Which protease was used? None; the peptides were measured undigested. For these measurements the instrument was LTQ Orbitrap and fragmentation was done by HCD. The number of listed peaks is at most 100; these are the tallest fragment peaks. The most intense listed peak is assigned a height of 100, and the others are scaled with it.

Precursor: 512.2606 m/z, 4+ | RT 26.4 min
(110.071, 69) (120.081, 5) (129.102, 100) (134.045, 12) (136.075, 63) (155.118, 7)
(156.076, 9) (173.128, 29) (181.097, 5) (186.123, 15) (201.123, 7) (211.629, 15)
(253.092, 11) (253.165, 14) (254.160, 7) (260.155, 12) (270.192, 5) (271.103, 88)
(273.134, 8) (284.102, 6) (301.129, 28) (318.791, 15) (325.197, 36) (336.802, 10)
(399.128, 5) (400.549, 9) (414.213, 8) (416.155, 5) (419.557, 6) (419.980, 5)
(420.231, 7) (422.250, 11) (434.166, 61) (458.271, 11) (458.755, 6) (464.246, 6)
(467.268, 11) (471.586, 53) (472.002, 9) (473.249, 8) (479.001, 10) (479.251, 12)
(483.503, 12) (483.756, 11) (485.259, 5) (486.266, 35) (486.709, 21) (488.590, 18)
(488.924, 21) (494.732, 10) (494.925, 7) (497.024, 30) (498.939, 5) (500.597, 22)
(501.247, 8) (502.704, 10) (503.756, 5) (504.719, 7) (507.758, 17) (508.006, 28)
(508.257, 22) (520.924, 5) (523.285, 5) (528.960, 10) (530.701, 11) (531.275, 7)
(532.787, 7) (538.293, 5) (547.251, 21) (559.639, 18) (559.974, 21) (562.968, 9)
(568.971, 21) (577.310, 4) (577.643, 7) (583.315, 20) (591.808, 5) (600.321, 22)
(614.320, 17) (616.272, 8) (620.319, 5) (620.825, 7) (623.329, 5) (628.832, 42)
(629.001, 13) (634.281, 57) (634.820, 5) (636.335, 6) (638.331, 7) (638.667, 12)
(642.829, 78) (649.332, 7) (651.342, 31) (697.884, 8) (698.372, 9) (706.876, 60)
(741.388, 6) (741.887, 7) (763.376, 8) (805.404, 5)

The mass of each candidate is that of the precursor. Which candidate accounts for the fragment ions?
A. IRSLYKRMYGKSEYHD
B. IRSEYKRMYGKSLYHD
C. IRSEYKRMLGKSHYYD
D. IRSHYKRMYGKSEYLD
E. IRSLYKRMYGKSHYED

Final answer: B, IRSEYKRMYGKSLYHD. For the b and y ions, the match counts are 6 for A, 18 for B, 8 for C, 3 for D and 3 for E.

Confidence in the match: 99%
Labelled peaks:
110.071 imm H
134.045 y1
136.075 imm Y
173.128 internal SL-CO
186.123 internal GK
201.123 internal SL
253.092 y2-H2O
253.165 b2-NH3
270.192 b2
271.103 y2
273.134 internal YH-CO
301.129 internal YH
414.213 internal LYH
416.155 y3-H2O
434.166 y3
458.271 a4
458.755 b7-NH3++
467.268 b7++
471.586 b11+++
486.266 b4
500.597 b12+++
501.247 internal SLYH
507.758 prec-H2O++++
508.006 prec-NH3++++
508.257 prec-NH3++++ M+1
520.924 y12+++
532.787 b8++
538.293 b13+++
547.251 y4
577.310 internal EYKR
614.320 b9++
616.272 y5-H2O
634.281 y5
638.331 b15+++
638.667 b15+++ M+1
642.829 b10++
649.332 b5
706.876 b11++
741.388 b12-H2O++
741.887 b12-H2O++ M+1